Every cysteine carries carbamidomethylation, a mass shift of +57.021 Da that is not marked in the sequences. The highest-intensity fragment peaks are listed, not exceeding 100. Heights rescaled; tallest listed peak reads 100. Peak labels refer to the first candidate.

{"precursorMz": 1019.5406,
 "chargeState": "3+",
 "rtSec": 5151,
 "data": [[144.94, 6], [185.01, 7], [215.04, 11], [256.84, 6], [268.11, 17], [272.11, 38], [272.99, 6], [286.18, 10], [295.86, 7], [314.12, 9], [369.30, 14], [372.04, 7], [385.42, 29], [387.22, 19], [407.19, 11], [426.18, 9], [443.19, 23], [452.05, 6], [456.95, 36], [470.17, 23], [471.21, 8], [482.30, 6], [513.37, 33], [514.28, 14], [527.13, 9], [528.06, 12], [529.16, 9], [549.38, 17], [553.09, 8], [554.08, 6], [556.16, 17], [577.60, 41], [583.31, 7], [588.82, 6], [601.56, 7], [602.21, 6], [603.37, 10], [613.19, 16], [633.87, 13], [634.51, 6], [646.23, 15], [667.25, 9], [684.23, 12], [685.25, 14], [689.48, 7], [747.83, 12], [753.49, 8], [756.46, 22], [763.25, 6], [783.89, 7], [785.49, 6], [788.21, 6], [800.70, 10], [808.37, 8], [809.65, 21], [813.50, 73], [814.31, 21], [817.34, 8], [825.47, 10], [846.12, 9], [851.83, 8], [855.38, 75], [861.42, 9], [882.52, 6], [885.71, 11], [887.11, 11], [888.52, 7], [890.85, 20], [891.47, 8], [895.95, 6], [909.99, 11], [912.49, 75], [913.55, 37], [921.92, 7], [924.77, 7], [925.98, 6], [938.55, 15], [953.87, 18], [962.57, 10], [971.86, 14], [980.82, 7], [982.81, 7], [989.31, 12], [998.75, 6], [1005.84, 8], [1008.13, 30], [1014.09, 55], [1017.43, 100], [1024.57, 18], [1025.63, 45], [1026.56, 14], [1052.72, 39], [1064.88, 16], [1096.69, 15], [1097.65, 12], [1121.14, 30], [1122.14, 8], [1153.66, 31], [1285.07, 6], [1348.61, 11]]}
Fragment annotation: 272.11 = y2; 385.42 = y3; 513.37 = y4; 756.46 = y6; 813.50 = y7; 912.49 = y8; 456.95 = y8^2; 1025.63 = y9; 1096.69 = y10; 1153.66 = y11; 577.60 = y11^2; 633.87 = y12^2; 855.38 = y16^2; 613.19 = y17^3; 1017.43 = y19^2; 1052.72 = y20^2; 1121.14 = y21^2; 747.83 = y21^3; 785.49 = y22^3; 1285.07 = y25^2; 215.04 = b2; 286.18 = b3; 387.22 = b4; 1024.57 = b11; 1348.61 = b14; 895.95 = b18^2; 846.12 = y16-H2O^2; 909.99 = y17-H2O^2; 268.11 = b3-H2O; 470.17 = b5-H2O; 685.25 = b8-H2O; 887.11 = b18-H2O^2; 646.23 = b7 or y18^3; 471.21 = b5-H2O 13C; 514.28 = y4 13C; 814.31 = y7 13C; 913.55 = y8 13C; 1026.56 = y9 13C; 1097.65 = y10 13C
Leading candidate: [Acetyl]-ATATTGTGIHAPVQPSEELGAIVGNEKLPR (confidence 0.99)
PTMs: acetylation on the N-terminus; Formula: C132H218N38O45; Calculated mass: 3055.5938 Da; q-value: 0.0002; Source protein: DM2 domain-containing protein (HKX05_07450, A0A147JBK9); Residues: 2-31; Observed mass: 3055.600 Da; Stretches of unproven order: A1-T2, G6-G8, P12-V13, P15-E18, N25-E26, P29-R30

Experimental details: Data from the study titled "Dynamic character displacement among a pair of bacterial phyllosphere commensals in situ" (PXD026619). Species listed for the study: Rhizobium sp. Leaf68 and Sphingomonas sp. Leaf257. Protein cleavage by trypsin. MS instrument: Orbitrap Fusion | fragmentation: HCD. Fragments were measured at unit resolution, so match them within 0.5 m/z.